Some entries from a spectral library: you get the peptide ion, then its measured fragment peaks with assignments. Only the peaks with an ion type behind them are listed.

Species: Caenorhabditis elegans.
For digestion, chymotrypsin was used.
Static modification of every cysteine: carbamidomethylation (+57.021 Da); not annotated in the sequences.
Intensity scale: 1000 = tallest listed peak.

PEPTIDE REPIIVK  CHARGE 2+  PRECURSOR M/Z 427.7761
129.102:214 [y(1)-H2O]
130.086:234 [y(1)-NH3]
147.113:324 [y(1)]
183.149:26 [internal PI-CO]
199.108:11 [internal EP-CO]
211.144:36 [internal PI]
227.103:19 [internal EP]
228.171:38 [y(2)-H2O]
246.182:188 [y(2)]
258.157:16 [a(2)]
269.125:66 [b(2)-NH3]
286.151:148 [b(2)]
324.228:20 [internal PII]
359.266:17 [y(3)]
383.204:110 [b(3)]
468.294:513 [a(4)]
479.262:53 [b(4)-NH3]
496.289:1000 [b(4)]
569.402:11 [y(5)]
581.378:696 [a(5)]
592.346:42 [b(5)-NH3]
609.372:729 [b(5)]
680.446:252 [a(6)]
708.442:87 [b(6)]
Probability correct: 99%

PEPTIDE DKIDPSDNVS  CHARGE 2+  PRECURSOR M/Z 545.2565
106.050:320 [y(1)]
216.135:265 [a(2)]
226.119:531 [b(2)-H2O]
244.130:539 [b(2)]
339.203:181 [b(3)-H2O]
357.214:326 [b(3)]
472.241:1000 [b(4)]
601.251:184 [y(6)-NH3]
656.328:221 [b(6)]
753.344:190 [b(7)-H2O]
771.355:642 [b(7)]
868.373:346 [b(8)-NH3]
885.396:870 [b(8)]
Probability correct: 99%

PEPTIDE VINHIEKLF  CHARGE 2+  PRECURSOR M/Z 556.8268
110.071:203 [imm. H]
120.081:487 [imm. F]
166.087:500 [y(1)]
185.165:1000 [a(2)]
213.160:330 [b(2)]
223.156:127 [internal HI-CO]
224.114:111 [internal NH-CO]
228.135:78 [internal IN]
240.134:170 [internal EK-H2O]
251.151:193 [internal HI]
252.110:416 [internal NH]
258.145:74 [internal EK]
279.171:222 [y(2)]
327.203:76 [b(3)]
362.182:99 [internal HIE-H2O]
365.194:529 [internal INH]
371.229:210 [internal IEK]
380.193:69 [internal HIE]
407.266:105 [y(3)]
436.267:321 [a(4)]
464.262:477 [b(4)]
484.314:142 [internal IEKL]
494.237:301 [internal NHIE]
536.308:126 [y(4)]
549.352:153 [a(5)]
577.346:399 [b(5)]
649.389:76 [y(5)]
706.388:442 [b(6)]
786.451:263 [y(6)]
834.483:250 [b(7)]
883.469:112 [y(7)-NH3]
900.495:274 [y(7)]
919.575:168 [a(8)]
929.557:73 [b(8)-H2O]
947.570:120 [b(8)]
Probability correct: 99%

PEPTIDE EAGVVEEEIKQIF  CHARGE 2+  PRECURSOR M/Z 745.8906
166.086:375 [y(1)]
173.092:391 [a(2)]
183.077:637 [b(2)-H2O]
201.087:280 [b(2)]
228.135:135 [internal AGV]
240.098:204 [b(3)-H2O]
258.109:1000 [b(3)]
279.171:149 [y(2)]
329.182:621 [a(4)]
339.167:714 [b(4)-H2O]
357.177:508 [b(4)]
370.125:216 [internal EEE-H2O]
370.246:398 [internal IKQ]
372.177:143 [internal EEI]
388.136:503 [internal EEE]
389.219:159 [y(3)-H2O]
428.251:97 [a(5)]
438.235:330 [b(5)-H2O]
456.246:108 [b(5)]
483.329:85 [internal IKQI]
487.205:543 [internal VEEE]
499.288:144 [internal EIKQ]
501.220:220 [internal EEEI]
535.325:520 [y(4)]
567.278:166 [b(6)-H2O]
648.409:130 [y(5)]
714.331:105 [b(7)]
825.363:92 [b(8)-H2O]
843.374:179 [b(8)]
906.493:102 [y(7)]
956.458:111 [b(9)]
1035.535:114 [y(8)]
1134.601:115 [y(9)]
1194.600:316 [b(11)-H2O]
1212.609:291 [b(11)]
Probability correct: 99%

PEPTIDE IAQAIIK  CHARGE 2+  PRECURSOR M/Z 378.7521
84.045:73 [imm. Q-NH3]
84.081:262 [imm. K-NH3]
86.096:1000 [imm. L/I]
101.071:99 [imm. Q]
129.102:941 [y(1)-H2O]
130.086:83 [y(1)-NH3]
147.113:193 [y(1)]
157.134:203 [a(2)]
185.128:138 [b(2)]
260.197:358 [y(2)]
271.140:723 [internal AQA]
295.177:83 [b(3)-H2O]
313.187:211 [b(3)]
356.229:126 [a(4)]
373.282:93 [y(3)]
384.225:208 [b(4)]
444.318:90 [y(4)]
555.352:89 [y(5)-NH3]
572.377:77 [y(5)]
643.414:216 [y(6)]
Probability correct: 90%
Close rivals: AIQALLK, 5%

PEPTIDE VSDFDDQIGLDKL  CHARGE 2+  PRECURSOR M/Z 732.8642
159.113:567 [a(2)]
169.097:160 [b(2)-H2O]
187.108:388 [b(2)]
260.197:446 [y(2)]
284.124:479 [b(3)-H2O]
302.135:291 [b(3)]
357.214:175 [y(3)-H2O]
359.120:246 [internal DDQ]
375.224:358 [y(3)]
378.129:299 [internal DFD]
506.188:227 [internal FDDQ]
527.319:269 [y(5)-H2O]
545.330:1000 [y(5)]
658.414:480 [y(6)]
769.448:299 [y(7)-NH3]
786.472:172 [y(7)]
901.500:428 [y(8)]
1016.526:504 [y(9)]
1163.595:469 [y(10)]
1278.623:486 [y(11)]
1365.656:522 [y(12)]
Probability correct: 99%